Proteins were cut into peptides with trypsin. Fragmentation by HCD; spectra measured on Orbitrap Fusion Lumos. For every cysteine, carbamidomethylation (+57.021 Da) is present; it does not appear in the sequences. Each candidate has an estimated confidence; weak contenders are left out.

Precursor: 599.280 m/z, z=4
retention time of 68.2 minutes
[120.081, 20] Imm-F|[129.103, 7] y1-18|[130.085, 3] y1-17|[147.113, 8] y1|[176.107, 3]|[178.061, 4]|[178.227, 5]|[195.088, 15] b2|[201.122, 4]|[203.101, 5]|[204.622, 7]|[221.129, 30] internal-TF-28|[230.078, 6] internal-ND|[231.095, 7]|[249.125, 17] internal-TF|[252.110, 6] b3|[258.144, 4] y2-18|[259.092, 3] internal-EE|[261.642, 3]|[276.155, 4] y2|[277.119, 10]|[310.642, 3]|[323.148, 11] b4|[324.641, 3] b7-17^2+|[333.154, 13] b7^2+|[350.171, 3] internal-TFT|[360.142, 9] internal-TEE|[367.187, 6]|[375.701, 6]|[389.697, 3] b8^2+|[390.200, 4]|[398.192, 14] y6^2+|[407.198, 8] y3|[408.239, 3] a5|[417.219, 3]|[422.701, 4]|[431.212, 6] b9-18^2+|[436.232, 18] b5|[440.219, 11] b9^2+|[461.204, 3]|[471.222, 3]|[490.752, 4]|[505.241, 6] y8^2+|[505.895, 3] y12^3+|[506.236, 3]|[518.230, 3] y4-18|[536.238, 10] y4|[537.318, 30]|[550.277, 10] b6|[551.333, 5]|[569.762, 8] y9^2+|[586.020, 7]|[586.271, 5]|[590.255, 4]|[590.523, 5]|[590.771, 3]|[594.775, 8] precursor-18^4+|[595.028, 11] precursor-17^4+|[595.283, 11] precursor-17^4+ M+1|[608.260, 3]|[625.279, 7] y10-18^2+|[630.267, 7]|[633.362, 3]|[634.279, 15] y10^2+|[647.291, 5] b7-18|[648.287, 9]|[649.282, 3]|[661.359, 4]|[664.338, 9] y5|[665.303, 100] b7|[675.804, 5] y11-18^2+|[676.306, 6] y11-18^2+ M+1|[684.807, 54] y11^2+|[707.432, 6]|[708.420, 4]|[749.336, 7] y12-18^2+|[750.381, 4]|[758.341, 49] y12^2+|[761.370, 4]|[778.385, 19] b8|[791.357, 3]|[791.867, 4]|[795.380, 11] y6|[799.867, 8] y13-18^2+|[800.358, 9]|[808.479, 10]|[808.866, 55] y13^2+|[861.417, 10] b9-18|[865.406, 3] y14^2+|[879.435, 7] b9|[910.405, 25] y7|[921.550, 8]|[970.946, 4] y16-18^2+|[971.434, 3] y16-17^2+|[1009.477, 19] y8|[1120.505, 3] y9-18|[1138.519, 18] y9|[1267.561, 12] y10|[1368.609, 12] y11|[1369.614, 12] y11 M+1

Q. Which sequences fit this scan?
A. GHGAINDLTFTEEVDMKEMEK
Assignment confidence: firm

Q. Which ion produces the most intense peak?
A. For m/z 665.303, the assignment is b7: the first 7 residues (GHGAIND), charge 1+.

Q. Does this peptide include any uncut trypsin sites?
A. Cleavage did not occur after K17; the total is 1.

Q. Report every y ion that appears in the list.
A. y1, y2, y3, y4, y5, y6, y7, y8, y9, y10, y11, y12, y13 and y14.